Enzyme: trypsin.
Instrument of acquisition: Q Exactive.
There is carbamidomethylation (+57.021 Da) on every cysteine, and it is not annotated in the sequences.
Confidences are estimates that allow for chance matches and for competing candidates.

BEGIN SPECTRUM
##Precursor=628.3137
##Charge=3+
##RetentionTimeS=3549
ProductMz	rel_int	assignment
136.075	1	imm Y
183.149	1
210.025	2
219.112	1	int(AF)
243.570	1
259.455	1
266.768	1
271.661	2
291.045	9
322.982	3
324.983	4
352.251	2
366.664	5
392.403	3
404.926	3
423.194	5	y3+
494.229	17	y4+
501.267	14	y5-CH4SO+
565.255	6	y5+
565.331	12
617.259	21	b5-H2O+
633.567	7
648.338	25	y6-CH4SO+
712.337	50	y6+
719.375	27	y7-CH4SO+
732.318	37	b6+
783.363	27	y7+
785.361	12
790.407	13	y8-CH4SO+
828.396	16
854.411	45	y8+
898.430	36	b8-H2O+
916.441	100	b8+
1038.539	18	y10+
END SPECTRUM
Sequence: QLYDDPIAIAAFAAM[Oxidation]EK - 0.99
PTMs: oxidation on M15 | Error: +0.5 ppm | Share of listed intensity explained: 84% | Bond coverage: 9 of 16 | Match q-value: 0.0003 | Precursor neutral mass: 1881.919 Da | Order taken from the database: Q1-P6, M15-K17